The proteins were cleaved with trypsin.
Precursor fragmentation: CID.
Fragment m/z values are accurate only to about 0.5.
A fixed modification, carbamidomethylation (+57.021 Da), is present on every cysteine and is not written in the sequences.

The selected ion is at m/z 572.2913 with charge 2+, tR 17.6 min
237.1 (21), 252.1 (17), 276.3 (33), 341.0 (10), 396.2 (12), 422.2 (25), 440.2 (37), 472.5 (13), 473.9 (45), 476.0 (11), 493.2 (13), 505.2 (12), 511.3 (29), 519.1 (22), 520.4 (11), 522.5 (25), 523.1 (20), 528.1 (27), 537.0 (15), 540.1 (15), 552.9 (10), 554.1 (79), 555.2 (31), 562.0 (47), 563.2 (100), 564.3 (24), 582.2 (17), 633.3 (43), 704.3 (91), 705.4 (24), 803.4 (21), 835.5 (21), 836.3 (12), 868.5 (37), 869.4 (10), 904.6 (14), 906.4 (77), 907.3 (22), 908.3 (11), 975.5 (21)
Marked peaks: 276.3 y2+, 505.2 y5+, 633.3 y7+, 704.3 y8+, 803.4 y9+, 904.6 y10+, 975.5 y11+, 537.0 y12++, 341.0 b4+, 440.2 b5+, 511.3 b6+, 582.2 b7+, 868.5 b11+, 422.2 b5-H2O+, 493.2 b6-H2O+, 563.2 prec-H2O++, 705.4 y8+ isotope, 869.4 b11+ isotope
Possible sequences:
1. APATVAAGGGDTR (prob. 0.99)
Molecular formula: C46H78N16O18; Share of listed intensity explained: 49%; Backbone bonds with an ion: 9 of 12; Precursor neutral mass: 1142.568 Da; Order taken from the database: G9-D11, T12-R13